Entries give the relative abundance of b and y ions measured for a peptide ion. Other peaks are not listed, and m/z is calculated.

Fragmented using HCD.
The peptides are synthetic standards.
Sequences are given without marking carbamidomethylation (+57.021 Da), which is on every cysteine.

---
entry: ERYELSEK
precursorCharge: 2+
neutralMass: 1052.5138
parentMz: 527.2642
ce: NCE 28
mass: [147.113, 276.155, 286.151, 363.187, 389.690, 449.214, 462.743, 476.271, 578.257, 605.314, 691.341, 768.377, 778.373, 907.416]
intensity: [5961, 1216, 553, 1953, 327, 135, 5683, 1755, 3232, 337, 3132, 1066, 4028, 9999]
ann: ["y1", "y2", "b2", "y3", "b6++", "b3", "y7++", "y4", "b4", "y5", "b5", "y6", "b6", "b7"]

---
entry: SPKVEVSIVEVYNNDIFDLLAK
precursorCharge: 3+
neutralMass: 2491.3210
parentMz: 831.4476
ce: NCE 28
mass: [147.113, 218.150, 331.234, 412.255, 420.745, 470.279, 534.800, 559.345, 584.335, 640.366, 663.340, 706.413, 712.875, 727.398, 819.497, 840.483, 934.524, 939.551, 1048.567, 1068.594, 1162.610, 1167.662, 1325.674, 1424.742]
intensity: [2968, 3986, 3320, 1553, 1741, 6323, 9838, 2485, 1776, 2314, 2695, 5781, 1810, 4292, 2673, 9438, 3816, 3789, 5239, 9809, 9999, 4536, 7397, 2451]
ann: ["y1", "y2", "y3", "b4", "b8++", "b9++", "b10++", "y5", "b11++", "b6", "y11++", "y6", "y12++", "b7", "y7", "b8", "y8", "b9", "y9", "b10", "y10", "b11", "y11", "y12"]

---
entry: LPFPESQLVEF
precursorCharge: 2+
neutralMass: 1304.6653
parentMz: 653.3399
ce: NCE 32
mass: [166.086, 211.144, 295.129, 358.213, 394.197, 584.308, 671.340, 799.398, 912.483, 1011.551, 1140.594]
intensity: [9999, 429, 1062, 489, 224, 630, 376, 6533, 6371, 2546, 1313]
ann: ["y1", "b2", "y2", "b3", "y3", "b5", "b6", "b7", "b8", "b9", "b10"]

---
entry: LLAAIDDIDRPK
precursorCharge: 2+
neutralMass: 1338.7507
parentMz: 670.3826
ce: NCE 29
mass: [147.113, 227.175, 244.166, 298.213, 369.250, 400.267, 429.719, 482.334, 486.261, 515.294, 521.780, 557.299, 597.361, 613.841, 628.378, 712.388, 743.405, 858.432, 940.499, 971.516, 1042.553, 1096.600, 1113.590, 1226.674]
intensity: [473, 7167, 1182, 5195, 4743, 2610, 143, 568, 1324, 1080, 2546, 7890, 161, 2595, 2247, 467, 3291, 9999, 201, 6865, 5663, 1350, 9984, 406]
ann: ["y1", "b2", "y2", "b3", "b4", "y3", "y7++", "b5", "y8++", "y4", "y9++", "y10++", "b6", "y11++", "y5", "b7", "y6", "y7", "b9", "y8", "y9", "b10", "y10", "y11"]

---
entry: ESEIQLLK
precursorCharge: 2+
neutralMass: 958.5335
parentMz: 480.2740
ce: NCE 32
mass: [147.113, 217.082, 251.173, 260.197, 307.715, 346.124, 373.281, 415.753, 501.340, 587.267, 614.424, 700.351, 743.466, 830.498]
intensity: [9999, 1710, 151, 7363, 494, 440, 7011, 71, 9159, 92, 7211, 70, 3586, 1828]
ann: ["y1", "b2", "y4++", "y2", "y5++", "b3", "y3", "y7++", "y4", "b5", "y5", "b6", "y6", "y7"]

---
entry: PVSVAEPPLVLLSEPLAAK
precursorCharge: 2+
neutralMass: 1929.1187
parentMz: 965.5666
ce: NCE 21
mass: [197.128, 218.150, 284.160, 383.229, 454.266, 499.324, 583.309, 628.366, 674.416, 680.361, 715.398, 828.483, 867.506, 890.498, 941.567, 989.567, 1040.635, 1102.651, 1250.772, 1347.825, 1431.809, 1476.867, 1547.904, 1646.973, 1734.005]
intensity: [531, 213, 1005, 1187, 1578, 760, 9999, 200, 2116, 525, 394, 276, 309, 300, 689, 577, 310, 348, 566, 9267, 224, 1236, 763, 195, 178]
ann: ["b2", "y2", "b3", "b4", "b5", "y5", "b6", "y6", "y13++", "b7", "y7", "y8", "y17++", "b9", "y9", "b10", "y10", "b11", "y12", "y13", "b14", "y14", "y15", "y16", "y17"]

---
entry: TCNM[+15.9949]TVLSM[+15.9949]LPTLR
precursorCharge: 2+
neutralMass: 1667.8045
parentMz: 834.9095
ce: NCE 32
mass: [175.119, 262.086, 288.203, 376.129, 389.251, 486.303, 523.164, 599.388, 723.280, 746.423, 833.455, 836.364, 946.539, 1045.607, 1146.655, 1293.691, 1407.733]
intensity: [2208, 7494, 561, 2563, 673, 9237, 1739, 2364, 587, 1799, 7987, 250, 9999, 3838, 4021, 1417, 895]
ann: ["y1", "b2", "y2", "b3", "y3", "y4", "b4", "y5", "b6", "y6", "y7", "b7", "y8", "y9", "y10", "y11", "y12"]

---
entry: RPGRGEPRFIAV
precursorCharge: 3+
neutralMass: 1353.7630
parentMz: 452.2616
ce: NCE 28
mass: [118.086, 189.123, 234.146, 254.161, 262.656, 327.178, 453.754, 527.289, 551.312, 583.831, 599.838, 702.430, 888.494]
intensity: [2527, 2469, 1526, 430, 327, 9999, 384, 263, 496, 485, 8564, 5092, 482]
ann: ["y1", "y2", "b4++", "b2", "b5++", "b6++", "b8++", "b9++", "y10++", "b10++", "y11++", "y6", "y8"]

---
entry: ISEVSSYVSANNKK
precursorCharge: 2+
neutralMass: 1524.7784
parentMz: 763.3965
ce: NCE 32
mass: [147.113, 201.123, 275.208, 330.166, 389.251, 429.234, 503.294, 549.283, 574.331, 598.817, 661.363, 663.338, 706.854, 760.431, 923.495, 1010.527, 1097.559, 1196.627, 1325.670, 1412.702]
intensity: [845, 2793, 576, 2922, 665, 939, 1252, 1262, 1092, 834, 4963, 682, 2114, 3762, 2790, 3742, 9999, 2568, 957, 976]
ann: ["y1", "b2", "y2", "b3", "y3", "b4", "y4", "y10++", "y5", "y11++", "y6", "y12++", "y13++", "y7", "y8", "y9", "y10", "y11", "y12", "y13"]

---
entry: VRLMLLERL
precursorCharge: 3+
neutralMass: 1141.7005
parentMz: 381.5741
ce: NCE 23
mass: [132.102, 185.134, 250.654, 256.177, 265.668, 288.203, 307.196, 322.211, 369.261, 417.246, 500.301, 522.323, 530.330, 613.385, 643.414]
intensity: [357, 106, 241, 409, 1496, 750, 239, 304, 1892, 7714, 8173, 354, 9999, 5869, 2961]
ann: ["y1", "b3++", "b4++", "b2", "y4++", "y2", "b5++", "y5++", "b3", "y3", "b4", "y8++", "y4", "b5", "y5"]

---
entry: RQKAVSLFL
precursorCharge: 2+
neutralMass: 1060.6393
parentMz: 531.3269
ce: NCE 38
mass: [132.102, 242.653, 279.170, 285.167, 292.187, 335.703, 392.245, 392.254, 413.262, 484.299, 583.367, 649.392, 670.399, 783.484, 930.552]
intensity: [3928, 435, 9999, 897, 519, 1323, 1321, 1321, 1376, 4177, 4326, 451, 4863, 7621, 1020]
ann: ["y1", "b4++", "y2", "b2", "b5++", "b6++", "b7++", "y3", "b3", "b4", "b5", "y6", "b6", "b7", "b8"]

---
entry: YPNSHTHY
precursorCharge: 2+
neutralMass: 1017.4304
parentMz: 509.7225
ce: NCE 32
mass: [182.081, 261.123, 279.127, 319.140, 322.643, 375.166, 379.664, 419.186, 420.188, 428.191, 462.198, 557.247, 599.257, 644.279, 700.305, 758.322, 837.364, 855.374]
intensity: [727, 809, 63, 2195, 180, 255, 641, 2276, 1618, 9999, 121, 691, 184, 1972, 352, 3784, 671, 2622]
ann: ["y1", "b2", "y4++", "y2", "y5++", "b3", "y6++", "b7++", "y3", "y7++", "b4", "y4", "b5", "y5", "b6", "y6", "b7", "y7"]